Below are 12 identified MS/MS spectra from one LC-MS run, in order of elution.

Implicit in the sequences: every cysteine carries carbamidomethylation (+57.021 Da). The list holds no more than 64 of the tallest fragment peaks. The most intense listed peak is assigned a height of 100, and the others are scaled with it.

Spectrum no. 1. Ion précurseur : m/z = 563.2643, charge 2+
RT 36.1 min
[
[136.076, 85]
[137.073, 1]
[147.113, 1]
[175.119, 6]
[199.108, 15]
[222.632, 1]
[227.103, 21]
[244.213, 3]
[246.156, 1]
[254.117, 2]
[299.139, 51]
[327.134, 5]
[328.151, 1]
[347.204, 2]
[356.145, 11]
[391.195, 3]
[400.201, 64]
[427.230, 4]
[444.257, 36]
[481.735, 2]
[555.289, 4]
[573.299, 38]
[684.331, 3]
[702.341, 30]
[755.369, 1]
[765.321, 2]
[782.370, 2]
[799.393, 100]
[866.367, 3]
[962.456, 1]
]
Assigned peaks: 175.119 y1; 246.156 y2; 347.204 y3; 444.257 y4; 222.632 y4(2+); 573.299 y5; 702.341 y6; 799.393 y7; 400.201 y7(2+); 962.456 y8; 481.735 y8(2+); 327.134 b2; 427.230 y4-NH3; 555.289 y5-H2O; 684.331 y6-H2O; 782.370 y7-NH3; 391.195 y7-H2O(2+); 299.139 a2; 199.108 int(PT); 227.103 int(PE); 328.151 int(EPT); 356.145 int(PEE); 136.076 imm. Y
Matches:
#1 YYPEEPTAR (99%)
Modifications: none
Protein match: Uncharacterized protein (EHI_163240, C4MBJ8)
Protein positions: 53-61

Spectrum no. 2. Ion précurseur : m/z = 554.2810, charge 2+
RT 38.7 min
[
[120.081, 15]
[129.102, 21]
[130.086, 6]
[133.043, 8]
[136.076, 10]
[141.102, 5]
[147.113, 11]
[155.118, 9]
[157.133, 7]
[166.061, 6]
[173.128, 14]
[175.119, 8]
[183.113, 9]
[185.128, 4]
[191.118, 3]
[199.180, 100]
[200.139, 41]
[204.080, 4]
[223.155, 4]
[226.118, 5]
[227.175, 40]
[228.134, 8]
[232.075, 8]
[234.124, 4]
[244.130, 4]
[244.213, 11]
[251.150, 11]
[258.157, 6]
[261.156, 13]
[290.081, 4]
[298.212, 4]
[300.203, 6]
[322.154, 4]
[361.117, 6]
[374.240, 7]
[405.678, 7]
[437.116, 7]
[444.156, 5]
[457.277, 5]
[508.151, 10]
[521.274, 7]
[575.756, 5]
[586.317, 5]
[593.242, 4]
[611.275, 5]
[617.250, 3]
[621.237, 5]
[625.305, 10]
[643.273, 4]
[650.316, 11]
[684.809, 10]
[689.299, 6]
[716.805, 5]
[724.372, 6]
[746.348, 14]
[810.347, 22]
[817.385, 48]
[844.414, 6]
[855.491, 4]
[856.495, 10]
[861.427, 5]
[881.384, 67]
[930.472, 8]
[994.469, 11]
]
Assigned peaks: 147.113 y1; 261.156 y2; 374.240 y3; 521.274 y4; 650.316 y5; 810.347 y6; 405.678 y6(2+); 881.384 y7; 994.469 y8; 227.175 b2; 298.212 b3; 129.102 y1-H2O; 130.086 y1-NH3; 244.130 y2-NH3; 457.277 y4-CH4SO; 586.317 y5-CH4SO; 746.348 y6-CH4SO; 817.385 y7-CH4SO; 930.472 y8-CH4SO; 199.180 a2; 157.133 int(LA-CO); 185.128 int(LA); 200.139 int(IN-CO); 204.080 int(AC-CO); 228.134 int(IN); 232.075 int(AC); 290.081 int(CE); 361.117 int(ACE); 437.116 int(CEM(ox)); 508.151 int(ACEM(ox)); 133.043 imm. C(cam)
Matches:
#1 LLACEM(ox)INK (99%)
Modifications: oxidation on M6

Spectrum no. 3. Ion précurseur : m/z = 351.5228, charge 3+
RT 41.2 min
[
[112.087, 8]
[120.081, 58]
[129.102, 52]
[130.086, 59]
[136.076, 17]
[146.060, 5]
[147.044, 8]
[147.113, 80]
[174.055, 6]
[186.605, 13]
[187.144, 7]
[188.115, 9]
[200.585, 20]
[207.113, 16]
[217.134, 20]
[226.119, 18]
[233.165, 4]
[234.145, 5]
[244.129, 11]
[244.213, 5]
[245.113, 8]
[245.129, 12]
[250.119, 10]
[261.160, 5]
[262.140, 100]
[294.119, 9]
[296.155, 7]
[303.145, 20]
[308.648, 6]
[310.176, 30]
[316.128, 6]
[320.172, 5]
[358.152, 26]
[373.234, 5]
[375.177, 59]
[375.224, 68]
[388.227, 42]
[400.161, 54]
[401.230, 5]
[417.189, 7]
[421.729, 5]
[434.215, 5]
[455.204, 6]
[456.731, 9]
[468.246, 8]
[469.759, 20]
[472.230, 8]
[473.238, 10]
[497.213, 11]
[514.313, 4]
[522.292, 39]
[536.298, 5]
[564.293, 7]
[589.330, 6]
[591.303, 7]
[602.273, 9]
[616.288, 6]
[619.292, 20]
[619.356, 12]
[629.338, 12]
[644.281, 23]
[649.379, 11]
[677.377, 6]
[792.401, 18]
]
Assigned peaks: 147.113 y1; 262.140 y2; 375.224 y3; 188.115 y3(2+); 522.292 y4; 310.176 y5(2+); 388.227 y6(2+); 469.759 y7(2+); 434.215 b3; 129.102 y1-H2O; 130.086 y1-NH3; 244.129 y2-H2O; 245.113 y2-NH3; 417.189 b3-NH3; 250.119 a2; 217.134 int(PF-CO); 233.165 int(FL-CO); 245.129 int(PF); 261.160 int(FL); 320.172 int(YR); 401.230 int(RPF); 473.238 int(PFLD); 514.313 int(RPFL); 564.293 int(YRPF); 112.087 imm. R-NH3; 120.081 imm. F; 136.076 imm. Y
Matches:
#1 NYRPFLDK (99%)
Modifications: none

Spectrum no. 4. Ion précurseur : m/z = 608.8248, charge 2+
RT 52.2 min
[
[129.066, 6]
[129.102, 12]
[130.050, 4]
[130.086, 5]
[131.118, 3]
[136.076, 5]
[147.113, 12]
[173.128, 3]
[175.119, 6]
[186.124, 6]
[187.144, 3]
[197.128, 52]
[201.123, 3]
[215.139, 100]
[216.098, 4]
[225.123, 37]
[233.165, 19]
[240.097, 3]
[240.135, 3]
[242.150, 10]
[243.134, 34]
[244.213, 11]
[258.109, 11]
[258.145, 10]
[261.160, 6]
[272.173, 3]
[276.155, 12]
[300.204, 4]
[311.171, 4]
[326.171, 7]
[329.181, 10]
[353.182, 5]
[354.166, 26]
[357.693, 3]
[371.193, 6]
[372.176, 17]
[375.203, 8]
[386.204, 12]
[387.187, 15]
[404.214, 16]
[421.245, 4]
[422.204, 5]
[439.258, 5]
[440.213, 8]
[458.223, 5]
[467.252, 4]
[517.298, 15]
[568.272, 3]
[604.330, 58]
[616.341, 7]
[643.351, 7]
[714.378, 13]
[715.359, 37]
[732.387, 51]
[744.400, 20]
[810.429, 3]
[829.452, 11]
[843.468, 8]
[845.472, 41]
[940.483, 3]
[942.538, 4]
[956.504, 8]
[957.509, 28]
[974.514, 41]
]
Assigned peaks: 147.113 y1; 276.155 y2; 404.214 y3; 517.298 y4; 604.330 y5; 732.387 y6; 845.472 y7; 974.514 y8; 243.134 b2; 372.176 b3; 129.102 y1-H2O; 130.086 y1-NH3; 258.145 y2-H2O; 386.204 y3-H2O; 387.187 y3-NH3; 714.378 y6-H2O; 715.359 y6-NH3; 357.693 y6-H2O(2+); 956.504 y8-H2O; 225.123 b2-H2O; 354.166 b3-H2O; 467.252 b4-H2O; 215.139 a2; 173.128 int(SL-CO); 201.123 int(SL); 216.098 int(QS); 240.097 int(QE-H2O); 242.150 int(IQ); 258.109 int(QE); 311.171 int(IQS-H2O); 329.181 int(IQS); 353.182 int(EIQ-H2O); 371.193 int(EIQ); 458.223 int(EIQS)
Matches:
#1 ELEIQSLQEK (99%)
Modifications: none
Protein match: Myosin heavy chain (EHI_110180, C4LU72)
Protein positions: 1222-1231
Looks chimeric with: FINVTNGVTPR, charge 2, m/z 609.34; its peaks: 175.119 y1; 261.160 b2; 272.173 y2; 375.203 b3; 643.351 y6; 744.400 y7; 843.468 y8; 957.509 y9

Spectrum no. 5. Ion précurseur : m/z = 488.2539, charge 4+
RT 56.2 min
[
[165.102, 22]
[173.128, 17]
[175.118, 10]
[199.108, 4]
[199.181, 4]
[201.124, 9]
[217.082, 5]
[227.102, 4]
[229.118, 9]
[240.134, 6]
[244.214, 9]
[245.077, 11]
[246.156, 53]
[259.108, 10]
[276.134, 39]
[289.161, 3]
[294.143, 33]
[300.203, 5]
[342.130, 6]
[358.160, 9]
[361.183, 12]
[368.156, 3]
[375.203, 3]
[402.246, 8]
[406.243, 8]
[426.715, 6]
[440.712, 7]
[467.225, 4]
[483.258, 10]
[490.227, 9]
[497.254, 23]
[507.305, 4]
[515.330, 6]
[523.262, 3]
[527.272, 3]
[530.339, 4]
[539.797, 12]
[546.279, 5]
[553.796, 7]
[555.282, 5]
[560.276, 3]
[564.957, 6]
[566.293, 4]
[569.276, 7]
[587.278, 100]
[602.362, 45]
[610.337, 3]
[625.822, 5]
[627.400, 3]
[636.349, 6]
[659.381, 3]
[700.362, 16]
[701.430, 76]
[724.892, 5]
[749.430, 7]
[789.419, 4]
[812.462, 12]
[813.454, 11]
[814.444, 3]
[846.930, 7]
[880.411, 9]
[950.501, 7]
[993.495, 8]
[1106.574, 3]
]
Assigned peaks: 175.118 y1; 246.156 y2; 361.183 y3; 490.227 y4; 587.278 y5; 294.143 y5(2+); 700.362 y6; 813.454 y7; 950.501 y8; 724.892 y12(2+); 789.419 y13(2+); 846.930 y14(2+); 564.957 y14(3+); 569.276 b10(2+); 625.822 b11(2+); 240.134 b3-H2O; 560.276 b10-H2O(2+); 342.130 int(PED); 358.160 int(LDE); 507.305 int(KQHL); 523.262 int(EKQH)
Matches:
#1 GSLDEIEKQHLIPEDAR (99%)
Modifications: none
Looks chimeric with: FQVSIINR, charge 2, m/z 488.78; its peaks: 276.134 b2; 289.161 y2; 375.203 b3; 402.246 y3; 515.330 y4; 602.362 y5; 701.430 y6

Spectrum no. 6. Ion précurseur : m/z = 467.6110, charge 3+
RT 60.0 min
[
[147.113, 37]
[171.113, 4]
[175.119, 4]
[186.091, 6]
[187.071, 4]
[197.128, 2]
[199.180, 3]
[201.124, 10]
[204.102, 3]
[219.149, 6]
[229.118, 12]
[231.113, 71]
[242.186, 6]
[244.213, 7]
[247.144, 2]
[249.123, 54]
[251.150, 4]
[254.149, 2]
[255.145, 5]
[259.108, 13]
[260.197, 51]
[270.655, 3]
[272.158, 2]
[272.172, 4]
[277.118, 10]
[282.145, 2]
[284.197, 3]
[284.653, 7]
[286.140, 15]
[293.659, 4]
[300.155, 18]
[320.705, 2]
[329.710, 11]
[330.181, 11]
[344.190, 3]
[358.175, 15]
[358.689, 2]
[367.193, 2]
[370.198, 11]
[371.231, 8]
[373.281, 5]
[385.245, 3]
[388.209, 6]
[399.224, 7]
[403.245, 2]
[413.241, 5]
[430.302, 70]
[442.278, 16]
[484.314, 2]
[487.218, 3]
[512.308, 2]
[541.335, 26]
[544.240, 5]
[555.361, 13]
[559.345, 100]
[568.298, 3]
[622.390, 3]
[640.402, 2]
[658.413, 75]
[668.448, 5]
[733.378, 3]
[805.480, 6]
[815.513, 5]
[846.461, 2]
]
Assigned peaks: 175.119 y1; 272.172 y2; 442.278 y4; 555.361 y5; 668.448 y6; 815.513 y7; 251.150 b2; 388.209 b3; 293.659 b5(2+); 733.378 b6; 367.193 b6(2+); 846.461 b7; 255.145 y2-NH3; 370.198 b3-H2O; 568.298 b5-H2O; 284.653 b5-H2O(2+)
Matches:
#1 HLHPTFLIAVPR (90%)
Modifications: none
Protein match: Long-chain-fatty-acid--CoA ligase, putative (EHI_188590, C4M8C0)
Protein positions: 300-311
Looks chimeric with: EFVEGILK, charge 2, m/z 467.77; its peaks: 147.113 y1; 260.197 y2; 277.118 b2; 373.281 y3; 430.302 y4; 559.345 y5; 658.413 y6; 805.480 y7

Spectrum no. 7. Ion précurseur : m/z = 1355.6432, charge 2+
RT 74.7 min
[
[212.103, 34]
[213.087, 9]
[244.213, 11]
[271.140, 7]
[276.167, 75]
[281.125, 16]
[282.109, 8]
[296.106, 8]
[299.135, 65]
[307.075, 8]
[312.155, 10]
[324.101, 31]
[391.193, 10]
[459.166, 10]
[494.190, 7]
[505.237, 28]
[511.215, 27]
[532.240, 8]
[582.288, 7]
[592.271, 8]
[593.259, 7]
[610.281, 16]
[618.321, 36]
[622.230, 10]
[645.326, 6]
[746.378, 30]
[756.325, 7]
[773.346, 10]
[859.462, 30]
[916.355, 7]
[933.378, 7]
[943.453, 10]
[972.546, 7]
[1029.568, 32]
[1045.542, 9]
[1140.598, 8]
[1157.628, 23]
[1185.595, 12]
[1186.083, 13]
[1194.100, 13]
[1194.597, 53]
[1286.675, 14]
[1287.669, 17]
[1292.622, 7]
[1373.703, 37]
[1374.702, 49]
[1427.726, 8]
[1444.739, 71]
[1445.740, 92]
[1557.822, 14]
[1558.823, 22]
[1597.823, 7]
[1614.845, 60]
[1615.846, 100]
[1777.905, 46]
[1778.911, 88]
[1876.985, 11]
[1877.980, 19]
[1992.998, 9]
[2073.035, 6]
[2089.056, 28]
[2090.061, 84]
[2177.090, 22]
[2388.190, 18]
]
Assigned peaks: 276.167 y2; 391.193 y3; 505.237 y4; 618.321 y5; 746.378 y6; 859.462 y7; 972.546 y8; 1029.568 y9; 1157.628 y10; 1286.675 y11; 1373.703 y12; 1444.739 y13; 1557.822 y14; 1614.845 y15; 1777.905 y16; 1876.985 y17; 2089.056 y19; 1194.100 y22(2+); 324.101 b2; 622.230 b5; 933.378 b8; 1140.598 y10-NH3; 1427.726 y13-NH3; 1597.823 y15-NH3; 916.355 b8-NH3; 296.106 a2; 212.103 int(PN); 213.087 int(PD); 281.125 int(PNS-H2O); 299.135 int(PNS); 312.155 int(PDV); 459.166 int(CPNS); 511.215 int(PNSPD); 532.240 int(PDVYG); 610.281 int(PNSPDV); 645.326 int(PDVYGI); 1287.669 y11 13C; 1374.702 y12 13C; 1445.740 y13 13C; 1558.823 y14 13C; 1615.846 y15 13C; 1778.911 y16 13C; 1877.980 y17 13C
Matches:
#1 YCPNSPDVYGIASEQGLLQLNDTR (99%)
Modifications: only the fixed ones
Protein match: Protein TRANSPARENT TESTA GLABRA (EHI_105120, C4M117)
Protein positions: 169-192

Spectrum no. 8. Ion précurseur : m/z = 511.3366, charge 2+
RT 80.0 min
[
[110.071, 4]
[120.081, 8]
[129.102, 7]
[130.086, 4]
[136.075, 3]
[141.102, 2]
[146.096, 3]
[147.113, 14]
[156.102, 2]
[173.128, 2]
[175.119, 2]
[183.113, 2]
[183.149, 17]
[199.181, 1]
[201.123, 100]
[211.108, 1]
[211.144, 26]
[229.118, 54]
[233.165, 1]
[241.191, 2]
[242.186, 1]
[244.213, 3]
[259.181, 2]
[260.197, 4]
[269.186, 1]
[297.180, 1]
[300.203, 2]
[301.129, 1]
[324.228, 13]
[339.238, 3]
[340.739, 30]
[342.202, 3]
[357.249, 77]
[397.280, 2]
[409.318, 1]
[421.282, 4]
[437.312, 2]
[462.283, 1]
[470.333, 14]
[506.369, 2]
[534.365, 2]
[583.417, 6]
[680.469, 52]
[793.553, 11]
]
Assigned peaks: 147.113 y1; 260.197 y2; 357.249 y3; 470.333 y4; 583.417 y5; 680.469 y6; 340.739 y6(2+); 793.553 y7; 397.280 y7(2+); 229.118 b2; 342.202 b3; 129.102 y1-H2O; 130.086 y1-NH3; 242.186 y2-H2O; 339.238 y3-H2O; 211.108 b2-H2O; 201.123 a2; 183.149 int(LP-CO); 211.144 int(LP); 324.228 int(ILP); 421.282 int(PIIP); 437.312 int(ILPI); 534.365 int(PIIPL)
Matches:
#1 DILPIIPLK (99%)
Modifications: none
Protein match: Histidine ammonia-lyase (EHI_036510, C4M8F4)
Protein positions: 116-124

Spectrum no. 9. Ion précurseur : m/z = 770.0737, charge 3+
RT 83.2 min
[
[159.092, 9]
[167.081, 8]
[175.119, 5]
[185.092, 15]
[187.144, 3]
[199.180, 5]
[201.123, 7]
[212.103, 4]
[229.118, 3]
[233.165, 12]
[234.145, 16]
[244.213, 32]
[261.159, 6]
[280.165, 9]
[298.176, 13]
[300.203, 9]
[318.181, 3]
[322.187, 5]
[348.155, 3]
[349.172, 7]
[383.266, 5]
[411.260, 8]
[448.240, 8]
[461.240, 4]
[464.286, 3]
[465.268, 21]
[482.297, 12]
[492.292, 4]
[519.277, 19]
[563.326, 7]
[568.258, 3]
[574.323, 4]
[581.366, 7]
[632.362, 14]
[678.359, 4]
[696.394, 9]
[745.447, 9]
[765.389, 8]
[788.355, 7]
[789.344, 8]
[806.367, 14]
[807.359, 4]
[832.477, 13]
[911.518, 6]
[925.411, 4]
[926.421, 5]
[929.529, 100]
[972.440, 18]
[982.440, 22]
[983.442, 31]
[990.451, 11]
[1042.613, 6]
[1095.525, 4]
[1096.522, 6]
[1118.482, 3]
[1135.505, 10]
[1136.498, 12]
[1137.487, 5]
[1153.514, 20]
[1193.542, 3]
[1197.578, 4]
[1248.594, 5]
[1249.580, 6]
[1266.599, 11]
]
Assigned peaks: 234.145 y2; 349.172 y3; 448.240 y4; 519.277 y5; 632.362 y6; 745.447 y7; 832.477 y8; 929.529 y9; 465.268 y9(2+); 1042.613 y10; 806.367 b8; 990.451 b10; 1153.514 b11; 1266.599 b12; 911.518 y9-H2O; 788.355 b8-H2O; 789.344 b8-NH3; 972.440 b10-H2O; 1135.505 b11-H2O; 1136.498 b11-NH3; 1248.594 b12-H2O; 1249.580 b12-NH3; 167.081 int(PS-H2O); 185.092 int(PS); 201.123 int(SL); 280.165 int(IPS-H2O); 298.176 int(IPS); 348.155 int(PSY); 411.260 int(LIPS); 461.240 int(PSYL); 482.297 int(PSLIA); 574.323 int(PSYLI); 581.366 int(PSLIAV)
Matches:
#1 IGYAGNTEPSYLIPSLIAVDSK (99%)
Modifications: none
Protein match: Actin-related protein 3, putative (EHI_198930, C4LWT9)
Protein positions: 18-39

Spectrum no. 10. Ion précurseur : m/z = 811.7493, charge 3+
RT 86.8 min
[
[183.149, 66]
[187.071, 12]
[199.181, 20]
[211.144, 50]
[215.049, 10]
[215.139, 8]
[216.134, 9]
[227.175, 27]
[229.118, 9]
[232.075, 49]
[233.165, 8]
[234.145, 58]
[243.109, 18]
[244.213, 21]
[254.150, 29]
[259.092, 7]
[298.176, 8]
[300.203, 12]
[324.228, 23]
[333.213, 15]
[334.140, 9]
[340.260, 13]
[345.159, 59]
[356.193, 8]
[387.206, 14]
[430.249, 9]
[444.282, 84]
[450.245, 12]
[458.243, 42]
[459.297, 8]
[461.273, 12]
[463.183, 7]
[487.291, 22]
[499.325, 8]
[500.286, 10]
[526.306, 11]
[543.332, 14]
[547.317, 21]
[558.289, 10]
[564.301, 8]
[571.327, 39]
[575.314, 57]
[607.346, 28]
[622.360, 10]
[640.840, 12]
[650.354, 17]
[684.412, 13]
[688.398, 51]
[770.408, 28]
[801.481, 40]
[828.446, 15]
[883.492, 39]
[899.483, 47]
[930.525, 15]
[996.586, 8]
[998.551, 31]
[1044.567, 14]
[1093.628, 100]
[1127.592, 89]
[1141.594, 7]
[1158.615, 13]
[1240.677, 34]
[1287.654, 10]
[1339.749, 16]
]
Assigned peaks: 234.145 y2; 333.213 y3; 461.273 y4; 575.314 y5; 688.398 y6; 801.481 y7; 930.525 y8; 1044.567 y9; 1158.615 y10; 1287.654 y11; 232.075 b2; 345.159 b3; 458.243 b4; 571.327 b5; 684.412 b6; 216.134 y2-H2O; 558.289 y5-NH3; 1141.594 y10-NH3; 430.249 a4; 543.332 a5; 334.140 int(FGE); 340.260 int(LLL); 356.193 int(INQ); 387.206 int(CLL); 463.183 int(FGEE); 500.286 int(CLLL)
Matches:
#1 ACLLLIFGEEENNELINQVSK (99%)
Modifications: only the fixed ones
Protein match: Thioredoxin, putative (EHI_021560, C4M067)
Protein positions: 263-283
Looks chimeric with: KLSGLDVDAVELVPIIYYPISK, charge 3, m/z 811.46; its peaks: 444.282 y4; 499.325 b5; 607.346 y5; 770.408 y6; 828.446 b8; 883.492 y7; 899.483 b9; 998.551 b10; 1093.628 y9; 1127.592 b11; 1240.677 b12; 1339.749 b13

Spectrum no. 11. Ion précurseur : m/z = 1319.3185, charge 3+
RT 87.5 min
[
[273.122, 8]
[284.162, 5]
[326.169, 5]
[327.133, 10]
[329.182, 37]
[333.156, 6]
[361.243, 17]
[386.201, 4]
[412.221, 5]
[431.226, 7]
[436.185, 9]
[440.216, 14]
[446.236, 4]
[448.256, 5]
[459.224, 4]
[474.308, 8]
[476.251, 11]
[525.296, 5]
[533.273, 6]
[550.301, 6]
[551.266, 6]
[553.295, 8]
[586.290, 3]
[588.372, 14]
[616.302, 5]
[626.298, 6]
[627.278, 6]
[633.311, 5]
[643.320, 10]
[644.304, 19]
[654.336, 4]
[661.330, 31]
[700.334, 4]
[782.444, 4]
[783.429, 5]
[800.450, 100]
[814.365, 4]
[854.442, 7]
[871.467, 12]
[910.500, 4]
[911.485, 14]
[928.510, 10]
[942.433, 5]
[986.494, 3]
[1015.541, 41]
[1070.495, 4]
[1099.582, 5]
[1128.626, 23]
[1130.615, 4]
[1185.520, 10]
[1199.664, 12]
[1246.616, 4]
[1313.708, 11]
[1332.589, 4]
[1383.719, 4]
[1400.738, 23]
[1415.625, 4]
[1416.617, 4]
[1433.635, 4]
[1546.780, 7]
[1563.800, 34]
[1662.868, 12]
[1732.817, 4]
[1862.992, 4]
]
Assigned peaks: 361.243 y3; 588.372 y5; 800.450 y7; 928.510 y8; 1015.541 y9; 1128.626 y10; 1199.664 y11; 1313.708 y12; 1400.738 y13; 1563.800 y14; 1662.868 y15; 1862.992 y17; 329.182 b3; 476.251 b4; 533.273 b5; 661.330 b6; 871.467 b8; 986.494 b9; 1099.582 b10; 1246.616 b11; 782.444 y7-H2O; 783.429 y7-NH3; 910.500 y8-H2O; 911.485 y8-NH3; 1383.719 y13-NH3; 1546.780 y14-NH3; 459.224 b4-NH3; 643.320 b6-H2O; 644.304 b6-NH3; 854.442 b8-NH3; 448.256 a4; 273.122 int(SNA); 326.169 int(PID); 333.156 int(FGQ); 386.201 int(SNAL); 436.185 int(YSNA); 440.216 int(PDNL); 553.295 int(PDNLL); 586.290 int(PIDLM(ox)); 700.334 int(PIDLM(ox)N)
Matches:
#1 TNLFGQPIDLM(ox)NNQQDFTSLVYSNALSQPDNLLTK (99%)
Modifications: oxidation on M11
Protein match: Protein transport protein Sec24, putative (EHI_048310, A0A8U0WPL7)
Protein positions: 784-818

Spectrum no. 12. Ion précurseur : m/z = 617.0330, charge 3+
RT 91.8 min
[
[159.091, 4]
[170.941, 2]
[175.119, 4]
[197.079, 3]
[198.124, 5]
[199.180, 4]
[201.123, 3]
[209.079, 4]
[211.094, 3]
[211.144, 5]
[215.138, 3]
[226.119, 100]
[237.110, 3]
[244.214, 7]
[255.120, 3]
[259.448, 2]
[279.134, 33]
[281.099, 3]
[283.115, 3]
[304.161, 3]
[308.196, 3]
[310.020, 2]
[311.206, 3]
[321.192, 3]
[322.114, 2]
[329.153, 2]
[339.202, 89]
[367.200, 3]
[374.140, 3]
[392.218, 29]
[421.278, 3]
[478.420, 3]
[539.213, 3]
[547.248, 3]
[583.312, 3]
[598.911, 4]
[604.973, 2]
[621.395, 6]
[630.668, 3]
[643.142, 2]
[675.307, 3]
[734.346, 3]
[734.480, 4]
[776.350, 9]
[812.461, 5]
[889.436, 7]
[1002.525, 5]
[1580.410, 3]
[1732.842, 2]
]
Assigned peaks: 175.119 y1; 304.161 y2; 547.248 y4; 675.307 y5; 776.350 y6; 889.436 y7; 1002.525 y8; 421.278 b4; 734.480 b7; 329.153 y5-H2O(2+); 199.180 a2
Matches:
#1 ILPPIISILLTQQDER (90%)
Modifications: none
Protein match: Dopey domain protein, putative (EHI_073420, C4LXK6)
Protein positions: 734-749

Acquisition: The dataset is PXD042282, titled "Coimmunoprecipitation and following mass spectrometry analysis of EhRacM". Species sampled: Entamoeba histolytica HM-1:IMSS. Conditions of this sample: strain: HM-1:IMSS; material: trophozoites; genotype: empty vector (pEhEx-HA mock); treatment: DSP crosslinking; medium: BIS medium; extract: anti-HA co-immunoprecipitation eluate. Enzyme: trypsin. Data were collected on Orbitrap Fusion Lumos.